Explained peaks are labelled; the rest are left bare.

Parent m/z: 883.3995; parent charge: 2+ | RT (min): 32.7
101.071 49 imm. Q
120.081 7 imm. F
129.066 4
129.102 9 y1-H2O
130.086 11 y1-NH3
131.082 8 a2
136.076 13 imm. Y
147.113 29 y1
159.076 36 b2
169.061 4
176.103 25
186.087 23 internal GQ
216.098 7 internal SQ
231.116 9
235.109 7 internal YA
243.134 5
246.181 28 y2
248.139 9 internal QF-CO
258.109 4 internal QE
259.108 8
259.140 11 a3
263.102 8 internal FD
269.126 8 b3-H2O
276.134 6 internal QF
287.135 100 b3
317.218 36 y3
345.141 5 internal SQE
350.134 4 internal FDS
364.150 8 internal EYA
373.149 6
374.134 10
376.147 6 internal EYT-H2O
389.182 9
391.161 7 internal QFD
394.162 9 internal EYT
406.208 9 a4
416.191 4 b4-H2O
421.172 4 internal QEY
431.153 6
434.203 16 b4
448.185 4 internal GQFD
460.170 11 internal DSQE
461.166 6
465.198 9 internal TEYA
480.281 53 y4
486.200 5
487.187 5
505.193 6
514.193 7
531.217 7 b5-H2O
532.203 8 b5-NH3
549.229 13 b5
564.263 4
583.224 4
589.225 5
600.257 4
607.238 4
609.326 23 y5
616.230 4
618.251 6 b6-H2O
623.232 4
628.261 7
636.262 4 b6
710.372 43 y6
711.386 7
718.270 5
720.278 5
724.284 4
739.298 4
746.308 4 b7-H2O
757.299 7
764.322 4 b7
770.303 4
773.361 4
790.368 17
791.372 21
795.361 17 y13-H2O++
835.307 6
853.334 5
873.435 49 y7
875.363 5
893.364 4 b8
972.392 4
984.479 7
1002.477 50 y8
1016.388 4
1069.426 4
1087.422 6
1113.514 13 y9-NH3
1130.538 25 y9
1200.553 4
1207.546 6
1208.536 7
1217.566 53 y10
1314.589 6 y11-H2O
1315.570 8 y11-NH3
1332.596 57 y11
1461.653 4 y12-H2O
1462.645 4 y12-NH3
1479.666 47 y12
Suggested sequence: TGQFDSQEYTEYAVK (secure, 99%)
Modifications: none | Bonds covered: 13 of 14 | Precursor neutral mass: 1764.784 Da | Stretches of unproven order: T1-G2

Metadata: Recorded for this sample: run type: standard. Fragment ions were generated by HCD. The sample consists of synthetic peptides.